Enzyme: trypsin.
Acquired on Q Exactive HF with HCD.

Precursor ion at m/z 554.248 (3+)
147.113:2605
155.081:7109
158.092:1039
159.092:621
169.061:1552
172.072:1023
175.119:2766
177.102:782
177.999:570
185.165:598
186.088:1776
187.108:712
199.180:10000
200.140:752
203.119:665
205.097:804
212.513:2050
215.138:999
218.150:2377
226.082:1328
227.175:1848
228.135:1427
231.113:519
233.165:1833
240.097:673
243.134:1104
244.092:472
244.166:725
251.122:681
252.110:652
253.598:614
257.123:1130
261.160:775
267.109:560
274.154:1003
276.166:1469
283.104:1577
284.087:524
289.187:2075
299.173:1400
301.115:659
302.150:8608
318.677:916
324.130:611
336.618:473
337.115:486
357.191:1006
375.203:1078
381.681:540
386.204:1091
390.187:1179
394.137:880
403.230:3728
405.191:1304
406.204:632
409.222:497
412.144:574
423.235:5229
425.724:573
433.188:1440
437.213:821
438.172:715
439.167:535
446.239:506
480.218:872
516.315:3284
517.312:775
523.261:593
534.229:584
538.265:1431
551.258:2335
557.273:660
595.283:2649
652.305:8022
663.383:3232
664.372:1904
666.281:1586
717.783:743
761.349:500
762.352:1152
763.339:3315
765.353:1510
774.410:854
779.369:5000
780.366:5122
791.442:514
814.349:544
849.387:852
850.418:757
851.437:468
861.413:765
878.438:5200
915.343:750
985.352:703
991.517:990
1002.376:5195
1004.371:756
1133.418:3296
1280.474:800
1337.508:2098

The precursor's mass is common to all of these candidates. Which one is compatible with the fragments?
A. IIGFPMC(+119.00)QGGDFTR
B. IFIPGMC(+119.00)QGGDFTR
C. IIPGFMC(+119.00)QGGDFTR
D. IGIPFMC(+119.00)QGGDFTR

IIPGFMC(+119.00)QGGDFTR, candidate C.

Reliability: fairly confident
Assignments: 175.119 y1, 276.166 y2, 423.235 y3, 538.265 y4, 595.283 y5, 652.305 y6, 780.366 y7, 1002.376 y8, 1133.418 y9, 1280.474 y10, 1337.508 y11, 717.783 y12^2+, 227.175 b2, 158.092 y1-17, 406.204 y3-17, 203.119 y3-18^2+, 762.352 y7-18, 763.339 y7-17, 381.681 y7-18^2+, 985.352 y8-17, 199.180 a2, 302.150 internal-PGF, 433.188 internal-PGFM